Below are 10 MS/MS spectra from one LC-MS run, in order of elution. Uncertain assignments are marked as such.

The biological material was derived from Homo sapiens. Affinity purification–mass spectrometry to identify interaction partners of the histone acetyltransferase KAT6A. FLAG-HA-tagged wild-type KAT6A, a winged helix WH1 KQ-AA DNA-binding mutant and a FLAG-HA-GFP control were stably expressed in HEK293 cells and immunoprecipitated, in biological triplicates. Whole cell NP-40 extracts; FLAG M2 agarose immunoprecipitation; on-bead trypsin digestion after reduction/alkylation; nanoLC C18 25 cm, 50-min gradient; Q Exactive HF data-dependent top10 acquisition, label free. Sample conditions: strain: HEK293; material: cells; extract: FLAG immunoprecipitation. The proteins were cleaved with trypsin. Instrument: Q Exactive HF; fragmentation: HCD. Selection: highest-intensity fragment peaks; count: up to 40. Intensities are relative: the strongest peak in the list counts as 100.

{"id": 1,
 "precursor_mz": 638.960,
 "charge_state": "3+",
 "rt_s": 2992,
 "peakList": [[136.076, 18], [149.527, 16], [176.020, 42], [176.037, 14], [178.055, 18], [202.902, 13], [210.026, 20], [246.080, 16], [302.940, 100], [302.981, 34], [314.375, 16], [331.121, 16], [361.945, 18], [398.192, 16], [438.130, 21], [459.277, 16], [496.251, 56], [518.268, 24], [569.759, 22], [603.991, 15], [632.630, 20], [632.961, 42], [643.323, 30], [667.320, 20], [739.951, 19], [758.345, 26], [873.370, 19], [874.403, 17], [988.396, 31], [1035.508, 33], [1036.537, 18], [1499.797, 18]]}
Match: QAARQEELDDDFSYAR at M+1
Reliability: 0.90
Measured neutral mass: 1913.858 Da (M+1 peak)
Explained peaks: 496.251 y4, 643.323 y5 +F, 758.345 y6 +D, 873.370 y7 +D, 988.396 y8 +D, 667.320 b6-17, 398.192 b7-18^2+, 569.759 b10-18^2+, 136.076 immonium Y

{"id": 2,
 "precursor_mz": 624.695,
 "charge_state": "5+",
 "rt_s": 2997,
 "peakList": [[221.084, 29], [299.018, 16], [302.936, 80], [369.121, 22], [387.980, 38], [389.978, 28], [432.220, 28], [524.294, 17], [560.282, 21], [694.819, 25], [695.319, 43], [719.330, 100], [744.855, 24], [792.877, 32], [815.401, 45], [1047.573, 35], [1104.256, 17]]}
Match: SPLKNDKDGMMYGPPVGTYHDPSAQEAGR at M+1
Reliability: 0.60
Alternatives: another sequence or form (0.40)
Measured neutral mass: 3118.439 Da (M+1 peak)
Explained peaks: 432.220 y4, 560.282 y5 +Q, 815.401 y8 +PSA, 694.819 y13^2+, 792.877 y15^2+ +PV, 719.330 b13^2+, 695.319 y13^2+ iso1

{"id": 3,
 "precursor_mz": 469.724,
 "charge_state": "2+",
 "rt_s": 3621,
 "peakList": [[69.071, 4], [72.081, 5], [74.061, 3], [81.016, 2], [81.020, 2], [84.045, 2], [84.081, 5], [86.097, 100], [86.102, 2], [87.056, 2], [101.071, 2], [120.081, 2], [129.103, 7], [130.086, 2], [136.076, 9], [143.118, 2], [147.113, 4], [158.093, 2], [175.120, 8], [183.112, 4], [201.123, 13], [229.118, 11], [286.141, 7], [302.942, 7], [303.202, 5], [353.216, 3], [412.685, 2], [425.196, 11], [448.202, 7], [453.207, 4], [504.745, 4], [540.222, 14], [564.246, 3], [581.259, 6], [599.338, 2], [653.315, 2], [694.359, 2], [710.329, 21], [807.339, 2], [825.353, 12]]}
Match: IDGLDFCR
Reliability: 0.99
Measured neutral mass: 937.433 Da
Explained peaks: 175.120 y1 +R, 425.196 y3 +FC, 540.222 y4 +D, 653.315 y5 +L, 710.329 y6 +G, 825.353 y7 +D, 229.118 b2 +ID, 286.141 b3 +G, 158.093 y1-17, 807.339 y7-18, 201.123 a2, 86.097 immonium L/I, 120.081 immonium F

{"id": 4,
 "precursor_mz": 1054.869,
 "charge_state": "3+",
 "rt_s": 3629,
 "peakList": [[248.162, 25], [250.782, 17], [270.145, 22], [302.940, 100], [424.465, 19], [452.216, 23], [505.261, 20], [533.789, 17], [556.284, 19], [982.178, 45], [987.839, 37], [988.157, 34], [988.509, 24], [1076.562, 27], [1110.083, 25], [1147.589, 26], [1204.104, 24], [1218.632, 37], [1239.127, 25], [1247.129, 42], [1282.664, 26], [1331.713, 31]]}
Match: EAPATQASSTTQLTDTQVLAAENKSLAADTK at M+1
Reliability: 0.90
Measured neutral mass: 3161.585 Da (M+1 peak)
Explained peaks: 248.162 y2 +TK, 505.261 y5 +AAD, 1076.562 y10, 1147.589 y11 +A, 1218.632 y12 +A, 1331.713 y13 +L, 1247.129 y24^2+, 1282.664 y25^2+ +A, 987.839 y29^3+, 452.216 b5-18, 270.145 a3

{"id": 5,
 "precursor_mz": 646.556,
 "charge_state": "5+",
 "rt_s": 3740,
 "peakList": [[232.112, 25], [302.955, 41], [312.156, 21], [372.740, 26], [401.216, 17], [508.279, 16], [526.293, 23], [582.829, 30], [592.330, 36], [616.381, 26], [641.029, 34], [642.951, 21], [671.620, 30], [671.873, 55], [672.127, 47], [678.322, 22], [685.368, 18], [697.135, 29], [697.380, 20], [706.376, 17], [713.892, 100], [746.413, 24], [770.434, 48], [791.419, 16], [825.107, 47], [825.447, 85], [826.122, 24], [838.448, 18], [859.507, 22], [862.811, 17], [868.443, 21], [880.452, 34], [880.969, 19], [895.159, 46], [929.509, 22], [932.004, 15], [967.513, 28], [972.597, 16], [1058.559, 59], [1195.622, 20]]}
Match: ELSLTPITGAKPSATGYLGSVAAKRPLQEDR at M+2
Reliability: 0.90
Measured neutral mass: 3227.744 Da (M+2 peak)
Explained peaks: 592.330 y10^2+, 685.368 y12^2+ +SV, 713.892 y13^2+ +G, 770.434 y14^2+ +L, 1058.559 y20^2+, 791.419 y23^3+ +GAK, 825.107 y24^3+ +T, 862.811 y25^3+ +I, 895.159 y26^3+ +P, 929.509 b19^2+, 312.156 b3-18, 526.293 b5-18, 825.447 y24^3+ iso1

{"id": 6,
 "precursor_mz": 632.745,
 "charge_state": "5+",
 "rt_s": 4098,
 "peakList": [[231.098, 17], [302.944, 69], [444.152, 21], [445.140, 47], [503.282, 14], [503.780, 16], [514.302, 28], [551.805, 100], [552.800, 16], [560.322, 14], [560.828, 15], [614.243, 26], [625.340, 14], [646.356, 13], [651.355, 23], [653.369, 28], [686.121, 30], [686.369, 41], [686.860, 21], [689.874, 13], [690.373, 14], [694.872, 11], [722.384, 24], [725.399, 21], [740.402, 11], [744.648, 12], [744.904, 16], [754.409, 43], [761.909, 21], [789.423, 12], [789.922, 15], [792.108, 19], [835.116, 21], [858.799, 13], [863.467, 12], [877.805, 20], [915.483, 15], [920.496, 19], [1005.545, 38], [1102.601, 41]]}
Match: LAAQSLDTSGLRHVQLAFFPPGTVHPLER at M+2
Reliability: 0.90
Measured neutral mass: 3158.689 Da (M+2 peak)
Explained peaks: 514.302 y4, 651.355 y5 +H, 1005.545 y9, 503.282 y9^2+, 1102.601 y10 +P, 551.805 y10^2+, 625.340 y11^2+ +F, 858.799 y23^3+, 725.399 b14^2+, 789.423 b15^2+ +Q, 689.874 y12-18^2+, 503.780 y9^2+ iso1, 690.373 y12-18^2+ iso1, 789.922 b15^2+ iso1

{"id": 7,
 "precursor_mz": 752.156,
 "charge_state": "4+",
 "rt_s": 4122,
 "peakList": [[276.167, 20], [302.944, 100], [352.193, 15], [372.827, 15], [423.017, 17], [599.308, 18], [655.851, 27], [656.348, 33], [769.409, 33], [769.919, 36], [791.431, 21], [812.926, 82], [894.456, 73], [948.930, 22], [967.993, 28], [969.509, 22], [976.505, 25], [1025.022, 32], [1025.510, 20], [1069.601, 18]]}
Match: VTVAKLTLENFYSNLILQHEERETR at M+2
Reliability: 0.90
Measured neutral mass: 3004.595 Da (M+2 peak)
Explained peaks: 276.167 y2 +TR, 599.308 y9^2+, 655.851 y10^2+ +I, 769.409 y12^2+ +NL, 812.926 y13^2+ +S, 894.456 y14^2+ +Y, 967.993 y15^2+ +F, 1025.022 y16^2+ +N, 656.348 y10^2+ iso1

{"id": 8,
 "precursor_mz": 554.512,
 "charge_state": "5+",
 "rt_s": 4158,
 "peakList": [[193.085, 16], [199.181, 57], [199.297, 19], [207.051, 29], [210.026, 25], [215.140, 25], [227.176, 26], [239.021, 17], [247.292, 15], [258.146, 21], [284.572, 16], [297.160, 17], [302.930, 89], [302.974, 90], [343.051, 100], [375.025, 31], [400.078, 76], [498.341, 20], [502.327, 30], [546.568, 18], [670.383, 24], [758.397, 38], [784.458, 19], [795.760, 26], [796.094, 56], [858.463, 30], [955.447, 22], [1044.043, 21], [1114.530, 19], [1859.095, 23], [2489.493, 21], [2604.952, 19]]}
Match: GVIIKGLEEITVHNKDEVYQILEK at M+1
Reliability: 0.60
Alternatives: another sequence or form (0.40)
Measured neutral mass: 2767.524 Da (M+1 peak)
Explained peaks: 502.327 y4, 758.397 y12^2+, 858.463 y14^2+ +TV, 1044.043 y17^2+ +EEI, 795.760 y20^3+ +KGL, 258.146 y2-18, 796.094 y20^3+ iso1

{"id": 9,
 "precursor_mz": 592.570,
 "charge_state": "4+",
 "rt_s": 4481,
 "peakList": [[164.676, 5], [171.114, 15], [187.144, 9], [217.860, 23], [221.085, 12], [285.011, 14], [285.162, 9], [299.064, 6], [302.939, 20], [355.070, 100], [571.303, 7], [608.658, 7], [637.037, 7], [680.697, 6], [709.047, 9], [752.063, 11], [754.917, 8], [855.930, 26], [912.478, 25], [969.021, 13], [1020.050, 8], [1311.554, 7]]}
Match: IGASTLLSDIERQIYHHVTGR at M+1
Reliability: 0.90
Measured neutral mass: 2366.251 Da (M+1 peak)
Explained peaks: 285.162 y5^2+, 754.917 y12^2+, 855.930 y14^2+ +SD, 912.478 y15^2+ +L, 608.658 y15^3+, 969.021 y16^2+ +L, 709.047 y18^3+ +ST, 171.114 b2 +IG

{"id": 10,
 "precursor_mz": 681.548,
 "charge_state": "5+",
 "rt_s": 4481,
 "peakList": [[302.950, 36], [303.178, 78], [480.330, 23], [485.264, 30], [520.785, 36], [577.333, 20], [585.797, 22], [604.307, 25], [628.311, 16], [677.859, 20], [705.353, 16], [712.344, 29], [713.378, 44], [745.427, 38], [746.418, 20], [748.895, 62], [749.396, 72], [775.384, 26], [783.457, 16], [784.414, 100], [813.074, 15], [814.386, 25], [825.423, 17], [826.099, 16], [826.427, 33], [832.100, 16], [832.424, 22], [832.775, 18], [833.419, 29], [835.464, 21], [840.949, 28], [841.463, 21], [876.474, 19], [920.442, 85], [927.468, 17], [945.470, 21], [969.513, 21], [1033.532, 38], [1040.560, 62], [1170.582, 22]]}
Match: IRPLPEEMLSYARDDTHYLLYIYDKMR at M+2
Reliability: 0.60
Alternatives: another sequence or form (0.40)
Measured neutral mass: 3402.704 Da (M+2 peak)
Explained peaks: 712.344 y5, 825.423 y6 +I, 480.330 b4, 835.464 b7 +PEE, 748.895 y11-18^2+, 749.396 y11-17^2+, 826.427 y6 iso1